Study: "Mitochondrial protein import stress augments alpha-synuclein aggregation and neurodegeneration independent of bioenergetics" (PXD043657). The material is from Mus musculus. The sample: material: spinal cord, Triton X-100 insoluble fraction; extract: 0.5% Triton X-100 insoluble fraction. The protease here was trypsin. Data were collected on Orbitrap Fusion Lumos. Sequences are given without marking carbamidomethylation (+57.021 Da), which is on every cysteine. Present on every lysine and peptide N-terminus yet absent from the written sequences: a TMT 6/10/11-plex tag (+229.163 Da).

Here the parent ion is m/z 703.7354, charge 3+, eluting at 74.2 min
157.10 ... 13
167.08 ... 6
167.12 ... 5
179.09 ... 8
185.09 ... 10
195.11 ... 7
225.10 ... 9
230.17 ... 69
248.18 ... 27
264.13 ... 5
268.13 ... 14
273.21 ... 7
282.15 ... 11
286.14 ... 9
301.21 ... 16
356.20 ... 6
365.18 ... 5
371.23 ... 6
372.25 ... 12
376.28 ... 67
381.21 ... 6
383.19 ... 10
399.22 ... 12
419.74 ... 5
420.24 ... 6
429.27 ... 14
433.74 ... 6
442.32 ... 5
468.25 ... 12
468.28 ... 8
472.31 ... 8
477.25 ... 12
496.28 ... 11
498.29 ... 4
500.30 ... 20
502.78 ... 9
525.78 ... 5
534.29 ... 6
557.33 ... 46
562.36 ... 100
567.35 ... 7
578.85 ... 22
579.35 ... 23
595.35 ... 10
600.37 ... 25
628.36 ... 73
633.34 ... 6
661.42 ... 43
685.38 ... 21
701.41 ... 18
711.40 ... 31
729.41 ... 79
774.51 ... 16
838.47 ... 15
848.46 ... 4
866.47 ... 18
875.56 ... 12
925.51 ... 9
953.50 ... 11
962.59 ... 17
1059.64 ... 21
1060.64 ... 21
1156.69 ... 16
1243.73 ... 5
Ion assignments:
y2 562.36
b7 729.41
b6 628.36
tag ion 230.17
y1 376.28
b5 557.33
y3 661.42
b7-H2O 711.40
a6 600.37
y8 2+ isotope 579.35
y8 2+ 578.85
y7 isotope 1060.64
y7 1059.64
b4 500.30
a7 701.41
b8 866.47
y6 962.59
b1 301.21
y4 774.51
y8 1156.69
a8 838.47
b3 429.27
PST-H2O internal 268.13
SP-CO internal 157.10
b9-H2O 2+ 468.25
b9 2+ 477.25
y5 875.56
b2 372.25
PSTL internal 399.22
b9 953.50
SPP internal 282.15
PPSTL internal 496.28
PPST internal 383.19
SP internal 185.09
PPSTLV internal 595.35
a9 925.51
HS internal 225.10
PST internal 286.14
a4 472.31
a1 273.21
PP internal 195.11
b8 2+ 433.74
SP-H2O internal 167.08
y9 1243.73
b10 2+ 525.78
SPP-H2O internal 264.13
PP-CO internal 167.12
PSTLV internal 498.29
b8-H2O 848.46
Proposed peptide: AAGAGATHSPPSTLVWK, probability 99%
PTMs: only the fixed ones
Elemental formula: C90[13C]8H155N23[15N]2O26
Theoretical neutral mass: 2108.1784 Da
Precursor error: +2.8 ppm
Share of listed intensity explained: 88%
Neutral mass: 2108.184 Da
Termini: one end was not made by the enzyme
Stretches of unproven order: none